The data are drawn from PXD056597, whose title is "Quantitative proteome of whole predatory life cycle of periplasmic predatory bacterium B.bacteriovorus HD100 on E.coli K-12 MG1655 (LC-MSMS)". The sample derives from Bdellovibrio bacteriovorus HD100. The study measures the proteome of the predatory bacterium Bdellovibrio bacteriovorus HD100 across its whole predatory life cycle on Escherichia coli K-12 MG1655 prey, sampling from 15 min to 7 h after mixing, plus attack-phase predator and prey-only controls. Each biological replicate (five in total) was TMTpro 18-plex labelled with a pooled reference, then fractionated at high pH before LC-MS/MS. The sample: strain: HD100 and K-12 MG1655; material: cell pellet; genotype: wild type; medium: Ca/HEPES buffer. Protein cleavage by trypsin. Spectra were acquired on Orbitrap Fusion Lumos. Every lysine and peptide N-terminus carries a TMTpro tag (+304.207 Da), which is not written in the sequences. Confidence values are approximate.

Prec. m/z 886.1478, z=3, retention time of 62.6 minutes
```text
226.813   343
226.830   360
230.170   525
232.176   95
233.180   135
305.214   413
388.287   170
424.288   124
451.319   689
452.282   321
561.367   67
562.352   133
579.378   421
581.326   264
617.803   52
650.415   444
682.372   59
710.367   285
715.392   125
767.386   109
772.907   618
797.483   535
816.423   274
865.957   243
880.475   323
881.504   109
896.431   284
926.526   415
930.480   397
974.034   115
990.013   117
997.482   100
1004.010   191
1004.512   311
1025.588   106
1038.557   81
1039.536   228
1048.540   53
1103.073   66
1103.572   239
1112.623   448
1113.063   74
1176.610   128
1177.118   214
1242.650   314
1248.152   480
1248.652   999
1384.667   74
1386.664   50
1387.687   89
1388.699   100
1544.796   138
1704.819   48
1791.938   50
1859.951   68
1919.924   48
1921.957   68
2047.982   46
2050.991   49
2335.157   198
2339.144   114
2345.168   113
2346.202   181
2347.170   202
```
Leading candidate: FEEGETKDSVEFAQK (99%)
Mods: only the fixed ones
Mass error: +0.1 ppm
Matched intensity: 59%
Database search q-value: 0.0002
Peaks accounted for: 305.21 (whole tag), 424.29 (a1+), 451.32 (y1+), 452.28 (b1+), 561.37 (y2-H2O+), 562.35 (y2-NH3+), 579.38 (y2+), 581.33 (b2+), 650.42 (y3+), 682.37 (a3+), 710.37 (b3+), 715.39 (b7++), 767.39 (b4+), 772.91 (b8++), 797.48 (y4+), 816.42 (b9++), 865.96 (b10++), 880.48 (prec-NH3+++), 896.43 (b5+), 926.53 (y5+), 930.48 (b11++), 974.03 (y12++), 997.48 (b6+), 1004.01 (b12++), 1004.51 (b12++ iso1), 1025.59 (y6+), 1038.56 (y13++), 1039.54 (b13++), 1103.07 (y14++), 1112.62 (y7+), 1544.80 (b8+), 1859.95 (b11+)